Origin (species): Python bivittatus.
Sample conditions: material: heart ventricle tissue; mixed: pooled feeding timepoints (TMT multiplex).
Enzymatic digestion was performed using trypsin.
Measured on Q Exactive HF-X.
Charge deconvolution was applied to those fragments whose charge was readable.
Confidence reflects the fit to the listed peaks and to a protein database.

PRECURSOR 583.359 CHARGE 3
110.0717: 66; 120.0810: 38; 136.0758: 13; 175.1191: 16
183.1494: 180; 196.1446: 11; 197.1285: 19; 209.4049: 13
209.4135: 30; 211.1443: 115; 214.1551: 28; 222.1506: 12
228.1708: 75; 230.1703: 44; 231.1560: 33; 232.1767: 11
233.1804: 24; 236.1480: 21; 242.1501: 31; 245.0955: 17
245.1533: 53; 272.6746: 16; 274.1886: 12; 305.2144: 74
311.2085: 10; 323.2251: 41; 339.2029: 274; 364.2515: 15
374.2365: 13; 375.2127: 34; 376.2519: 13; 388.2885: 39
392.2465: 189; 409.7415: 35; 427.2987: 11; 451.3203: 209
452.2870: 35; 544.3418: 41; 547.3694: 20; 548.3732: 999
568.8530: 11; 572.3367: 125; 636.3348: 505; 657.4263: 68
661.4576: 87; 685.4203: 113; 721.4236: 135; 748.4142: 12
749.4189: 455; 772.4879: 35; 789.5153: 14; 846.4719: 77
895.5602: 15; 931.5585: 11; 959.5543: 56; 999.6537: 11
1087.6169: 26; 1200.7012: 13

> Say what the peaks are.
451.32 [y1]; 548.37 [y2]; 661.46 [y3]; 789.52 [y4]; 999.65 [y6]; 392.25 [b1]; 636.33 [b3]; 749.42 [b4]; 846.47 [b5]; 959.55 [b6]; 1087.62 [b7]; 1200.70 [b8]; 772.49 [y4-NH3]; 572.34 [b3-CH4SO]; 685.42 [b4-CH4SO]; 895.56 [b6-CH4SO]; 364.25 [a1]; 721.42 [a4]; 931.56 [a6]; 183.15 [internal IP-CO]; 211.14 [internal IP]; 214.16 [internal LQ-CO]; 242.15 [internal LQ]; 245.10 [internal PM(ox)]; 339.20 [internal PLQ]; 452.29 [internal IPLQ]; 305.21 [intact tag]

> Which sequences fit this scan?
(tmtpro)-SPM(ox)IPLQLPK(tmtpro)
How sure: near certain
Other possibilities: nothing close

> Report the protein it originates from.
Carnitine O-acetyltransferase-like (LOC103061174, A0A9F2RDR9), residues 4 to 13.

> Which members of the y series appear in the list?
y1, y2, y3, y4 and y6.

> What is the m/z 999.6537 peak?
m/z 999.6537 is y6: the last 6 residues (PLQLPK), charge 1+.